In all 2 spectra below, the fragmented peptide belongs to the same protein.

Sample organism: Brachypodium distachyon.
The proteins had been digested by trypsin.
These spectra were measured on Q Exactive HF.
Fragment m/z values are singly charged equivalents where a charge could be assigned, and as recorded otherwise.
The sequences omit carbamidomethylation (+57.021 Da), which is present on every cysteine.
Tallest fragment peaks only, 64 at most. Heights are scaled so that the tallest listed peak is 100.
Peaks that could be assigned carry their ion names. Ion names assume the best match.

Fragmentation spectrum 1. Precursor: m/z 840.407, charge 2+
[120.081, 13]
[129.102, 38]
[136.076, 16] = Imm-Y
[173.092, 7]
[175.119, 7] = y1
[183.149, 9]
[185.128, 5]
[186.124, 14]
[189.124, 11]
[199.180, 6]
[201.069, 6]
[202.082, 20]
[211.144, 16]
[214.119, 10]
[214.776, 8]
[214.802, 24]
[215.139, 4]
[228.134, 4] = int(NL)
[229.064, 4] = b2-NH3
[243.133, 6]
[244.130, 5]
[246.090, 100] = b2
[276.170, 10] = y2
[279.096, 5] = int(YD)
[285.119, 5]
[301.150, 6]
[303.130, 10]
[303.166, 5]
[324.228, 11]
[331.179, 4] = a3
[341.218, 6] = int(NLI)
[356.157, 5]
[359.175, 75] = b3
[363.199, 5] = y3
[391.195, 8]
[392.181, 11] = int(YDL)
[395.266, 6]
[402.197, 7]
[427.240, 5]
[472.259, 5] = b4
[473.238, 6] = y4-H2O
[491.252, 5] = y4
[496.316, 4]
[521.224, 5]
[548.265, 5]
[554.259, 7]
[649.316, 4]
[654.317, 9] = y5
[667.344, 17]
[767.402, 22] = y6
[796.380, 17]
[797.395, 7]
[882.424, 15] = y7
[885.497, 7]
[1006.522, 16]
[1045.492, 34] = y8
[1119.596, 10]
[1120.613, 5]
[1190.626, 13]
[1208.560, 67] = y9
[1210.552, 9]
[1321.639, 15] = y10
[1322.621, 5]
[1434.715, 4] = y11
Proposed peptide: MNLIYYDLYQSTR 99%

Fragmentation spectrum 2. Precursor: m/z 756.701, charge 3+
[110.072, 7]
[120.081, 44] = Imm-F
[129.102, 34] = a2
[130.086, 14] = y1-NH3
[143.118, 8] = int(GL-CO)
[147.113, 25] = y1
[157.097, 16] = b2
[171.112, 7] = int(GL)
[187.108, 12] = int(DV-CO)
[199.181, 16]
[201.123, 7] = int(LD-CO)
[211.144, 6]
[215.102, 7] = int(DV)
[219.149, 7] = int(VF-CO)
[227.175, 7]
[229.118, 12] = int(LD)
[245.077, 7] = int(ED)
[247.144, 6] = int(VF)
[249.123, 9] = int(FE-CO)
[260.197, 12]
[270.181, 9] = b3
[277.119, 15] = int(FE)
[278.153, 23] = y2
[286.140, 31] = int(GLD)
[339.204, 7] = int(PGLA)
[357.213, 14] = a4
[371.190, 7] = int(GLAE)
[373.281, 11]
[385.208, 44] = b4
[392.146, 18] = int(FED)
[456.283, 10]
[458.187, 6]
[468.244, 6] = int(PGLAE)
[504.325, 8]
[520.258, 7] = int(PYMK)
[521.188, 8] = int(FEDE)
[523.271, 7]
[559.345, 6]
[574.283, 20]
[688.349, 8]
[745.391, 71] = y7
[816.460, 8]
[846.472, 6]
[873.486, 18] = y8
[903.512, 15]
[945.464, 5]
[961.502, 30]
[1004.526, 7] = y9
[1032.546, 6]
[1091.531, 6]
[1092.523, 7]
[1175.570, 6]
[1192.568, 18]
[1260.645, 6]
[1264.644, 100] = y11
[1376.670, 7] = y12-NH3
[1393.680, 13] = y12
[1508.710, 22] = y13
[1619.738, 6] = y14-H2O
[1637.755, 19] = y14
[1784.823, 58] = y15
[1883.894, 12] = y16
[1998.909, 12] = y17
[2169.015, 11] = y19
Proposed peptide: VGLDVFEDEPYMKPGLAEMK 99%

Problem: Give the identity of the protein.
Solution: glycerate dehydrogenase (BRADI_3g00330v3, A0A0Q3J335).

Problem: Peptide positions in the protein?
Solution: MNLIYYDLYQSTR (190-202), VGLDVFEDEPYMKPGLAEMK (294-313).

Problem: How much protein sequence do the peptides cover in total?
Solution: 9% (33 of 379 residues).